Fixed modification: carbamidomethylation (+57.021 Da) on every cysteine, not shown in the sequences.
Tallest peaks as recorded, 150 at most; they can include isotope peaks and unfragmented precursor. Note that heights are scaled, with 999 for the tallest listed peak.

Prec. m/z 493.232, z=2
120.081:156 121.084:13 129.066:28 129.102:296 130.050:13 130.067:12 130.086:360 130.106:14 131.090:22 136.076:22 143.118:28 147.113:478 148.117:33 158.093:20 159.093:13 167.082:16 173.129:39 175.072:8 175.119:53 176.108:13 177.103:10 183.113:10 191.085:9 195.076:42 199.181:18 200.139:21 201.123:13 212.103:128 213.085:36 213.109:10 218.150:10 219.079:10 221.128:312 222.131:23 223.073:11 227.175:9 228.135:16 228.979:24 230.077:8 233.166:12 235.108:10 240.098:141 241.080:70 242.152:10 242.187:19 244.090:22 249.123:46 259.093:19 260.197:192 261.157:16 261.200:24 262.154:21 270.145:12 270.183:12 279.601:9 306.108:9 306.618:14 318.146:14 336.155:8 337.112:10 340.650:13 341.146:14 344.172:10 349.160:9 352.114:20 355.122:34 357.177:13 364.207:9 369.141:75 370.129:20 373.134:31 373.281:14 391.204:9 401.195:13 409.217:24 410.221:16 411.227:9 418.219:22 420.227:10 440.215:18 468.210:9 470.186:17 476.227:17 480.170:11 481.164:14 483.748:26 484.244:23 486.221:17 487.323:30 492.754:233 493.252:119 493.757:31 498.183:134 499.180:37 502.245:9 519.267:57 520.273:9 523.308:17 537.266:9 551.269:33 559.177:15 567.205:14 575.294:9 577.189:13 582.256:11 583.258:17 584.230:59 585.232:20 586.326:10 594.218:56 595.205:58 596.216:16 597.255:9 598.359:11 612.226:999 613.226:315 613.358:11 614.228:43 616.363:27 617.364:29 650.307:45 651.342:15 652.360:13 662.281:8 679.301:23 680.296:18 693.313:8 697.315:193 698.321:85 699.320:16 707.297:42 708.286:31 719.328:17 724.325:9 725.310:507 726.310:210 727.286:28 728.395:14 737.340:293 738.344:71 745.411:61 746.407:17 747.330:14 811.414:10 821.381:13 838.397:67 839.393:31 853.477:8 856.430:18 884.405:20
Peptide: TFSMTGWR (very high)
Mods: none
Molecular formula: C44H64N12O12S
Backbone bonds with an ion: 6 of 7
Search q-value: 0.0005
Ions assigned: 120.081 is F immonium, 121.084 is F immonium M+1, 158.093 is y(1)-NH3, 159.093 is W immonium, 175.119 is y(1), 221.128 is a(2), 222.131 is a(2) M+1, 249.123 is b(2), 318.146 is b(3)-H2O, 336.155 is b(3), 344.172 is y(2)-NH3, 401.195 is y(3)-NH3, 418.219 is y(3), 502.245 is y(4)-NH3, 519.267 is y(4), 520.273 is y(4) M+1, 650.307 is y(5), 719.328 is y(6)-H2O, 737.340 is y(6), 738.344 is y(6) M+1, 884.405 is y(7)

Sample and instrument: Sample details: organism: Metallosphaera javensis; material: whole cells; treatment: none (host monoculture). Cleaved with trypsin. Tandem mass spectra were obtained on Orbitrap Exploris 480 by means of HCD fragmentation.